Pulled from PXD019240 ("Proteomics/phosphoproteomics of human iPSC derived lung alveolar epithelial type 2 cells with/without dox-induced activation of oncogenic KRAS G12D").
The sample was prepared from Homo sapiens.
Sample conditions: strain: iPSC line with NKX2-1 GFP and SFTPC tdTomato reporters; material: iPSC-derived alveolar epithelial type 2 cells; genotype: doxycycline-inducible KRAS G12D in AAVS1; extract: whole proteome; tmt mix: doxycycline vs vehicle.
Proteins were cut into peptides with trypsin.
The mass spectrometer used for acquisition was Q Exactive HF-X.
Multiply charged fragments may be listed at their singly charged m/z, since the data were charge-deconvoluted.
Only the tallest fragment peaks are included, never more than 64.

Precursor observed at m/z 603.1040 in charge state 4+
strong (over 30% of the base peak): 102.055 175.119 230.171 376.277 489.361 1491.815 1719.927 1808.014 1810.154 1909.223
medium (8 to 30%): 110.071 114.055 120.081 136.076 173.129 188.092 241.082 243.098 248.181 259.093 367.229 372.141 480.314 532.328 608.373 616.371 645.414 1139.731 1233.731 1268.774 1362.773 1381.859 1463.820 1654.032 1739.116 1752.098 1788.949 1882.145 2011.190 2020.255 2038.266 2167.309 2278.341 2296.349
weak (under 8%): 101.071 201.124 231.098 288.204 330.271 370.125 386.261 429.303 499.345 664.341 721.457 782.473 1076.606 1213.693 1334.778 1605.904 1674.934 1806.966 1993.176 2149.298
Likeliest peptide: [+42.0106]-AEEEVAK[+229.1629]LEK[+229.1629]HLMLLR [99%]
Modifications: acetylation on the N-terminus, a TMT 6/10/11-plex tag on K7 and a TMT 6/10/11-plex tag on K10 | Elemental formula: C102[13C]8H187N25[15N]2O30S | Monoisotopic mass: 2408.3867 Da | Mass error: +0.1 ppm | Cleavages seen: 14 of 15 | Protein match: Rabankyrin-5 (ANKFY1, Q9P2R3) | Residues: 2-17 | Taxon: Homo sapiens | Neutral mass: 2408.387 Da | Residues whose order the peaks leave open: M13-L14
Interpreted peaks:
* 175.12 = y1
* 288.20 = y2
* 532.33 = y4
* 645.41 = y5
* 782.47 = y6
* 1139.73 = y7
* 1268.77 = y8
* 1381.86 = y9
* 1739.12 = y10
* 1810.15 = y11
* 1909.22 = y12
* 2038.27 = y13
* 2167.31 = y14
* 2296.35 = y15
* 114.06 = b1
* 243.10 = b2
* 372.14 = b3
* 2020.26 = y13-H2O
* 2149.30 = y14-H2O
* 2278.34 = y15-H2O
* 102.06 = imm. E
* 110.07 = imm. H
* 230.17 = whole tag